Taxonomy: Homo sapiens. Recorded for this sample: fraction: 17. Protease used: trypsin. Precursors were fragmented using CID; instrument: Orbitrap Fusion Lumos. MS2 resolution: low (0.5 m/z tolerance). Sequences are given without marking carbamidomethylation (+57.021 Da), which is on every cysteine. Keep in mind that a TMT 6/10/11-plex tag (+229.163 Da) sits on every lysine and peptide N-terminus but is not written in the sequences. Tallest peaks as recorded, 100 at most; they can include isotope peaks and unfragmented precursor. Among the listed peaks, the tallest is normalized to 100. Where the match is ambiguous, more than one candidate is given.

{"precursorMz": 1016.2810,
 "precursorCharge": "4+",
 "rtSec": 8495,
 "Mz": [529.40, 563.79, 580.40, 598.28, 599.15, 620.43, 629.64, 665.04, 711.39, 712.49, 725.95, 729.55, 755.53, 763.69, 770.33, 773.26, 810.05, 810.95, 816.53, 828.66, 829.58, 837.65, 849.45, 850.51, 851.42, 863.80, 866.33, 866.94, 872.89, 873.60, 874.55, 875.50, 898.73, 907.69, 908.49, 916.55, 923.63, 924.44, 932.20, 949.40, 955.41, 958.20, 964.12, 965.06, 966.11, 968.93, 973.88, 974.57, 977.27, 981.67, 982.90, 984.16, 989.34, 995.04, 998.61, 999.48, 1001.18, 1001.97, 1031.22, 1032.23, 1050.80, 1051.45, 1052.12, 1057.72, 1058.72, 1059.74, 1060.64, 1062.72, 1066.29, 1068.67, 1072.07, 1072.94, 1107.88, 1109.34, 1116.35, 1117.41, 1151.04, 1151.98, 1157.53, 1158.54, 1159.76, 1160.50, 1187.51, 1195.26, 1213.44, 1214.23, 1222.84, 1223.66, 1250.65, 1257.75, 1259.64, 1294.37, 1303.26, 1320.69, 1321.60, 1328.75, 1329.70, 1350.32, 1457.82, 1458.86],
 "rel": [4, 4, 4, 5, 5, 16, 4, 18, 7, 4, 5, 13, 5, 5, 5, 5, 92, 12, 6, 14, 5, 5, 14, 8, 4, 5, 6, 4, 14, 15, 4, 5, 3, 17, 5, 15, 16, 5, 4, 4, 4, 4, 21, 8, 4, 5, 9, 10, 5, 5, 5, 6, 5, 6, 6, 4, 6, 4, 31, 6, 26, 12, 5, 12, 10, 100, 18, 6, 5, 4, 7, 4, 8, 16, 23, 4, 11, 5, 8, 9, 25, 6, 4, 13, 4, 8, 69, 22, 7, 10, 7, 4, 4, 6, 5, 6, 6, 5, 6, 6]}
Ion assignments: y3 +GFK (580.40), y6 +GPN[+0.9840] (849.45), y13²⁺ (810.05), y15²⁺ +NI (923.63), y17²⁺ +NT (1031.22), y18²⁺ +G (1059.74), y19²⁺ +L (1116.35), y20²⁺ +S (1159.76), y21²⁺ +A (1195.26), y22²⁺ +E (1259.64), y23²⁺ +S (1303.26), b5 (816.53), b7 +QL (1057.72), b9 +SL (1257.75), b10 +A (1328.75), b10²⁺ (665.04), b11 +E (1457.82), b11²⁺ (729.55), b19²⁺ (1109.34), b21²⁺ +NI (1222.84), a6 or b15²⁺ (916.55), y26³⁺ or y16²⁺ (973.88), y6+i (850.51), b10+i (1329.70)
Putative IDs:
1. LITQMQLSLAESEASLGNTNIPASDHYVGPN[+0.9840]GFK: probable, 95%
Modified residues: deamidation on N31; Molecular formula: C173[13C]8H287N43[15N]2O58S; Matched intensity: 49%; Cleavages seen: 15 of 33; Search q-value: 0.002; Protein's organism: Homo sapiens; Observed mass: 4061.095 Da